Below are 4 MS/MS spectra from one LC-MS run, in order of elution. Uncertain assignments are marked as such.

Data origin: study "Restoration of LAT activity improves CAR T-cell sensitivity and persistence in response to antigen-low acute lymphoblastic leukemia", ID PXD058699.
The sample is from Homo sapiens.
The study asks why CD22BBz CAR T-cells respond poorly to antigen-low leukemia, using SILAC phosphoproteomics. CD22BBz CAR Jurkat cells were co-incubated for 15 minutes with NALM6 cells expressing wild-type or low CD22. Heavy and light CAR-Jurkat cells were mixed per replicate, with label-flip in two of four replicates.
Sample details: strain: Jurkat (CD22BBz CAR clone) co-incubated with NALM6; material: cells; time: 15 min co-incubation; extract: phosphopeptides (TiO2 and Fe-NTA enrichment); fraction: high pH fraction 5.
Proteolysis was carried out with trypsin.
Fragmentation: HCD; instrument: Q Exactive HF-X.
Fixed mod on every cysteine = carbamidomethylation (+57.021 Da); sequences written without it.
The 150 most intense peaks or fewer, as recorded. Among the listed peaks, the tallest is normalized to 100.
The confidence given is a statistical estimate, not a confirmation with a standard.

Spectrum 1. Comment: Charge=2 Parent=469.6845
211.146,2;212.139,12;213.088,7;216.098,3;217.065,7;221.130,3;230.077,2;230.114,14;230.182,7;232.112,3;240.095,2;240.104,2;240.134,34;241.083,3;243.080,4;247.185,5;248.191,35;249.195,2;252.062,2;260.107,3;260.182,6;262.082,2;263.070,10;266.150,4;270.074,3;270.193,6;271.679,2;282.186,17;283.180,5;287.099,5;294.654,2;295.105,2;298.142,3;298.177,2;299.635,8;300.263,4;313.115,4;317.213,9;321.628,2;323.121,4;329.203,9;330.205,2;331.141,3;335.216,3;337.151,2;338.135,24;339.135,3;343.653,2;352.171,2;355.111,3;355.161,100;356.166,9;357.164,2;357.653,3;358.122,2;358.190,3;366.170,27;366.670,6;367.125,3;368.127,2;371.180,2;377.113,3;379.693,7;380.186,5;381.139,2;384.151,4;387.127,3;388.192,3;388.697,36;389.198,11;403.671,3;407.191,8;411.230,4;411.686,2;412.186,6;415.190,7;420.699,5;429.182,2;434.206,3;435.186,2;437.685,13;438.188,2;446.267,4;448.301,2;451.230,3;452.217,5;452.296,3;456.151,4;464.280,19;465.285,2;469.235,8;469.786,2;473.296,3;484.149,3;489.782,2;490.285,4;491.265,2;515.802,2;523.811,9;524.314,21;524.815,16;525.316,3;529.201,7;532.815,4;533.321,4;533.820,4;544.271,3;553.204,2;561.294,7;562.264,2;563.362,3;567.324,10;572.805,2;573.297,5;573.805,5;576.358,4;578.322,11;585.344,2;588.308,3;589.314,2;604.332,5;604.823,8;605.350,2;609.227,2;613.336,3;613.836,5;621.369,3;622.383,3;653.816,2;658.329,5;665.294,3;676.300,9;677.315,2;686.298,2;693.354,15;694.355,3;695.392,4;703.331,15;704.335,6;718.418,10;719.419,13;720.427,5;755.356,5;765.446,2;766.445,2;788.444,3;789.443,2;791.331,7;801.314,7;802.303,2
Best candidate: M(+15.99)DNFS(+79.97)PK(+4.03), 99%
Chemical formula: C36H52[2H]4N9O16PS
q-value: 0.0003
Order taken from the database: P6-K7
Peaks accounted for:
* 248.191 = y2
* 464.280 = y4-H3PO4
* 693.354 = y6-H3PO4
* 437.685 = prec-CH4SO^2
* 578.322 = y5-H3PO4
* 263.070 = b2
* 317.213 = y3-H3PO4
* 676.300 = y5
* 230.182 = y2-H2O
* 791.331 = y6
* 415.190 = y3
* 420.699 = prec-H3PO4^2
* 313.115 = b3-CH4SO
* 377.113 = b3
* 694.355 = y6-H3PO4+i
* 562.264 = y4
* 465.285 = y4-H3PO4+i
* 249.195 = y2+i
* 438.188 = prec-CH4SO^2+i

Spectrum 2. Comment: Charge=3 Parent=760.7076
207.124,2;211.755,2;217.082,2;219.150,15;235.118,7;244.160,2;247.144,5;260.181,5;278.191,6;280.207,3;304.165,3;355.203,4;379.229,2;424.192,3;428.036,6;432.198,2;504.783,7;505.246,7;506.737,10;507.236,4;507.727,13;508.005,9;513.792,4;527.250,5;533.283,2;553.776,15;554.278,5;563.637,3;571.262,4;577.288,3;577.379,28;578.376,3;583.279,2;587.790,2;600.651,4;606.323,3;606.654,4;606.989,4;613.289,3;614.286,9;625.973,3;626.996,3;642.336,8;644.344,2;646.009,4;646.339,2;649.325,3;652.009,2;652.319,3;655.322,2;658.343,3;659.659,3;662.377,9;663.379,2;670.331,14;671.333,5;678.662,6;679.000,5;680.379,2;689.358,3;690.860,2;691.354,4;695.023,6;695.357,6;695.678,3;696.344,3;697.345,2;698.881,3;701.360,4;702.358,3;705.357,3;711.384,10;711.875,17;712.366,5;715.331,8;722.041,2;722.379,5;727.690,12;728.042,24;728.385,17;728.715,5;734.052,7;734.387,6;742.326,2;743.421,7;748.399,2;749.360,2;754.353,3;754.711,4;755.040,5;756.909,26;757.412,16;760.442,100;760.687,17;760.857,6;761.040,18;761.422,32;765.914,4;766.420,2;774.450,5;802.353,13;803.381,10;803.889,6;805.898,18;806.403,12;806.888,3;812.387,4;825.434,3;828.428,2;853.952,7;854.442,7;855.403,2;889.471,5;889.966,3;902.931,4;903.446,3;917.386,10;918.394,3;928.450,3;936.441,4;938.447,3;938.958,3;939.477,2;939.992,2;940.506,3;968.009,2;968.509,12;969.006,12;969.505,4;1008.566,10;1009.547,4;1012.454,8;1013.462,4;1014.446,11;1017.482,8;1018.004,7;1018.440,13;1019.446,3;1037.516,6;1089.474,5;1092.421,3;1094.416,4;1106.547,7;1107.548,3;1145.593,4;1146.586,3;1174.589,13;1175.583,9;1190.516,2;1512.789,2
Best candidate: unidentified

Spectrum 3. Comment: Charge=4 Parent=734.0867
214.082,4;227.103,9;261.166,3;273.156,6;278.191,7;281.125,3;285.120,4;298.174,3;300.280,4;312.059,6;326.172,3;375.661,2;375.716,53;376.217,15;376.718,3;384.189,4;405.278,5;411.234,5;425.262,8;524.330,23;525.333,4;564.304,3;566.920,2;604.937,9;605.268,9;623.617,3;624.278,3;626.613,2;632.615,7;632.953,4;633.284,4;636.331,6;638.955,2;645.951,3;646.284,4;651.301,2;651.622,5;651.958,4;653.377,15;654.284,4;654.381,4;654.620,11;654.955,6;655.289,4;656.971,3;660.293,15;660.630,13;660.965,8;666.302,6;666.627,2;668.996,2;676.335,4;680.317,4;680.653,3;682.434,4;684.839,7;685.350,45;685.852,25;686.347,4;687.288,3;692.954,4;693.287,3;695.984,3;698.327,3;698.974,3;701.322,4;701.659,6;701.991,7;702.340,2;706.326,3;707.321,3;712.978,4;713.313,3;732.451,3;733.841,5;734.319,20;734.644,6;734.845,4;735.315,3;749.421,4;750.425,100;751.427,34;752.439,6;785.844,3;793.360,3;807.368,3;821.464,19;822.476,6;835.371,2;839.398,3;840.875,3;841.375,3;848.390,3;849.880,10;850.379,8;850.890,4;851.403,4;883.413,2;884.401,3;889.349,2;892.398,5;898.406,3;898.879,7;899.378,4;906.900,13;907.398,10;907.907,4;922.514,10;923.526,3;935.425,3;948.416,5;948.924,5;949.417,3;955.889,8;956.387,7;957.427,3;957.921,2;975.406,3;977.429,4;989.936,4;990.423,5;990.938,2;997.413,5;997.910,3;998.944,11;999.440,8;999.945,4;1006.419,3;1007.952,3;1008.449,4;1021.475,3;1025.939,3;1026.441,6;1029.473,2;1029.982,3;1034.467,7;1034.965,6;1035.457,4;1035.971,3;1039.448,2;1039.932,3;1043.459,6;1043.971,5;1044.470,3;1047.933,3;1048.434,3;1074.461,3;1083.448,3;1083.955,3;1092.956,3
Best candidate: SGS(+79.97)AVANHADQGR(+6.02)ENSENTTAPEVFPR(+6.02), 75% or S(+79.97)GSAVANHADQGR(+6.02)ENSENTTAPEVFPR(+6.02), 15% or SGSAVANHADQGR(+6.02)ENS(+79.97)ENTTAPEVFPR(+6.02), 5%
The peaks do not settle the modification site.
Peaks accounted for (best match):
* 750.425 = y6
* 375.716 = y6^2
* 751.427 = y6+i
* 524.330 = y4
* 821.464 = y7
* 653.377 = y5
* 660.293 = b13-H2O^2
* 376.217 = y6^2+i
* 906.900 = b18-H3PO4^2
* 849.880 = b17-H3PO4^2
* 907.398 = b18-H3PO4^2+i
* 922.514 = y8
* 227.103 = internal PE
* 850.379 = b17-H3PO4^2+i
* 955.889 = b18^2
* 425.262 = y3
* 278.191 = y2
* 898.879 = b17^2
* 956.387 = b18^2+i
* 1043.459 = b21-H3PO4^2
* 312.059 = b3
* 411.234 = y7^2
* 892.398 = b10-H3PO4
* 997.413 = b19-H2O^2
* 214.082 = b3-H3PO4
* 899.378 = b17^2+i
* 285.120 = b4-H3PO4
* 907.907 = b18-H3PO4^2+2i
* 1008.449 = b20-H3PO4^2+i
* 525.333 = y4+i
* 384.189 = b5-H3PO4
* 654.381 = y5+i
* 1021.475 = y18-NH3^2
* 326.172 = internal PEV
* 1047.933 = b20-H2O^2
* 1007.952 = b20-H3PO4^2
* 1006.419 = b19^2
* 957.427 = b19-H3PO4^2
* 997.910 = b19-H2O^2+i
* 1083.955 = b21-H2O^2+i
* 706.326 = b8-H3PO4
* 1048.434 = b20-H2O^2+i
* 376.718 = y6^2+2i
* 261.166 = y2-NH3
* 1083.448 = b21-H2O^2
* 957.921 = b19-H3PO4^2+i

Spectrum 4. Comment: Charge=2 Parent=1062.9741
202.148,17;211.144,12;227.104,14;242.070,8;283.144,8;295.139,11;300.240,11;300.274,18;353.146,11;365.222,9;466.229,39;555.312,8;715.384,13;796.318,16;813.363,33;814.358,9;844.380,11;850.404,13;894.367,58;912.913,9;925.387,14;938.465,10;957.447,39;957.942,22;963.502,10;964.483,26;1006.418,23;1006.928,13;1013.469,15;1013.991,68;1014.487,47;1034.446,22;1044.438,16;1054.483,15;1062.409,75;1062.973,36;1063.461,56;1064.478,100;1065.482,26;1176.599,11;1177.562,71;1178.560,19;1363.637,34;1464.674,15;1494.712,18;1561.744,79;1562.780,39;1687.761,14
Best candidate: LPEGS(+79.97)PTWLGISCSSYER(+6.02), 99%
Chemical formula: C83[13C]6H136N23O33PS
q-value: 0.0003
Order taken from the database: E3-S5, L9-I11, S12-R18
Peaks accounted for:
* 1561.744 = y13
* 1177.562 = y10
* 1013.991 = prec-H3PO4^2
* 894.367 = y7
* 1014.487 = prec-H3PO4^2+i
* 466.229 = b5-H3PO4
* 957.447 = y17-H3PO4^2
* 1062.973 = prec^2
* 1363.637 = y11
* 1006.418 = y17^2
* 957.942 = y17-H3PO4^2+i
* 1178.560 = y10+i
* 1464.674 = y12
* 1687.761 = y15-H3PO4
* 227.104 = internal PE
* 850.404 = b8-H3PO4
* 1006.928 = y17^2+i
* 211.144 = b2
* 844.380 = y15-H3PO4^2
* 963.502 = b9-H3PO4